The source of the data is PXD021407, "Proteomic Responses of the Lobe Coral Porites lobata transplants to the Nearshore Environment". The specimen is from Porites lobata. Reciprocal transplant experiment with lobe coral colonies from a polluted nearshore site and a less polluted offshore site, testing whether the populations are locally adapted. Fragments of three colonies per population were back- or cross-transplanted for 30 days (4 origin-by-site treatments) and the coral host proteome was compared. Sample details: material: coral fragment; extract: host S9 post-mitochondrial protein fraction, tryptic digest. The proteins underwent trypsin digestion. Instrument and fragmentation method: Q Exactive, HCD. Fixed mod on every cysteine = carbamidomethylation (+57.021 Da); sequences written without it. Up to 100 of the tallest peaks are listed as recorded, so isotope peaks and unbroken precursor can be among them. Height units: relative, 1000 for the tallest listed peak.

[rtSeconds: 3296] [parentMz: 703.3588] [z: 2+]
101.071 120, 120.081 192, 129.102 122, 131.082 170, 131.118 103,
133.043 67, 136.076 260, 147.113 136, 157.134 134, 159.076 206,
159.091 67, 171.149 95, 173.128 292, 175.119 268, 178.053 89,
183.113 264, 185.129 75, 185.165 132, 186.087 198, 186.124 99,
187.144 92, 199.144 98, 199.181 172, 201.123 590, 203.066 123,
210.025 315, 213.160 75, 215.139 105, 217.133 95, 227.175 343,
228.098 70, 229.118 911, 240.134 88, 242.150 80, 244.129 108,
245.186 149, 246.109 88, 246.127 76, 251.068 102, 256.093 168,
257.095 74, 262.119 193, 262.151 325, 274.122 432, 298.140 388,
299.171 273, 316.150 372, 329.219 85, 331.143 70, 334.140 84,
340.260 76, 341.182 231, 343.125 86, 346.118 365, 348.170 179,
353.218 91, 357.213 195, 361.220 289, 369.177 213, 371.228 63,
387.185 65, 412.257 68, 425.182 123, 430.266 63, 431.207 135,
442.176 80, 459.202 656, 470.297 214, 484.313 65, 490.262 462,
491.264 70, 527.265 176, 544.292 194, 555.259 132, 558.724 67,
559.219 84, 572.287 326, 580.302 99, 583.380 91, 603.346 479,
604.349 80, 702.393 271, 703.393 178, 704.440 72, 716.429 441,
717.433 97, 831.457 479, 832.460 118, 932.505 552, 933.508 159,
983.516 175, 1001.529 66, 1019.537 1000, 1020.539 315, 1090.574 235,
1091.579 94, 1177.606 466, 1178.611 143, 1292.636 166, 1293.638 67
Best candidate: LDSASTDLLEVSR (90%)
Mods: none
Chemical formula: C58H100N16O24
Share of listed intensity explained: 51%
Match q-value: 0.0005
From protein: Calponin-homology (CH) domain-containing protein (PLOB_00033707, A0ABN8P0T3)
Position in protein: 9-21
Organism: Porites lobata
Termini: one end was not made by the enzyme
Ion assignments:
  1019.54 y9
  229.12 b2
  201.12 a2
  932.51 y8
  603.35 y5
  831.46 y7
  1177.61 y11
  490.26 y4
  716.43 y6
  298.14 b3-H2O
  316.15 b3
  227.18 LL internal
  262.15 y2
  1020.54 y9 isotope
  361.22 y3
  175.12 y1
  1090.57 y10
  369.18 b4-H2O
  159.08 SA internal
  199.18 LL-CO internal
  131.08 SA-CO internal
  1292.64 y12
  933.51 y8 isotope
  1178.61 y11 isotope
  203.07 DS internal
  832.46 y7 isotope
  580.30 y11-H2O++
  717.43 y6 isotope
  1091.58 y10 isotope
  246.11 SAS internal
  604.35 y5 isotope
  228.10 SAS-H2O internal
  491.26 y4 isotope
  1293.64 y12 isotope
  1001.53 y9-H2O
  387.19 b4